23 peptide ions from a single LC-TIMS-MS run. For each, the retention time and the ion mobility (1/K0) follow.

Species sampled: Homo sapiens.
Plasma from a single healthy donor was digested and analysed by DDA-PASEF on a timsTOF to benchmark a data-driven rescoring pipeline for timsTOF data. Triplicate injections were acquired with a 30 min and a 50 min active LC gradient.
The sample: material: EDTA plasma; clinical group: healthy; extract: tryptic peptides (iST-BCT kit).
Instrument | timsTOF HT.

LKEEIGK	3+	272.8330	8.3	0.661
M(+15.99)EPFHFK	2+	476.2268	26.4	0.822
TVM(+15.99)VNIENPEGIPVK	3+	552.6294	47.0	0.806
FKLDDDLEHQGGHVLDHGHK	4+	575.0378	32.5	0.887
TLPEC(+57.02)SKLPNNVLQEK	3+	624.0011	41.2	0.847
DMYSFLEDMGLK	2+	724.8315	52.4	1.000
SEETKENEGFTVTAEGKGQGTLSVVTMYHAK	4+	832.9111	45.6	1.066
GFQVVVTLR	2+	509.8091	48.4	0.875
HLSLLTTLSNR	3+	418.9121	45.8	0.756
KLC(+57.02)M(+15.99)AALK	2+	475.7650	10.4	0.850
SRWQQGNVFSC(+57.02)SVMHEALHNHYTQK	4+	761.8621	44.2	0.959
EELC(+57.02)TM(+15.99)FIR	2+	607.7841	43.6	0.928
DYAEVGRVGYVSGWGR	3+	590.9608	46.4	0.886
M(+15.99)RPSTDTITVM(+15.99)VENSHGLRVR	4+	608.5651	35.9	0.891
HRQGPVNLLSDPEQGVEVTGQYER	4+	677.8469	46.0	0.954
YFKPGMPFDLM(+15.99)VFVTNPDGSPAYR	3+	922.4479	51.7	1.019
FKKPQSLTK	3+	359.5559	9.2	0.738
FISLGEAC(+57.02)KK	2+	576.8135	28.0	0.948
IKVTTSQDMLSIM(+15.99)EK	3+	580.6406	42.0	0.829
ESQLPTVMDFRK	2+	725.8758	45.5	1.011
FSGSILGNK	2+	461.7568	31.1	0.799
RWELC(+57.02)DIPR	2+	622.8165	44.1	0.950
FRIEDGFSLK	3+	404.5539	47.1	0.767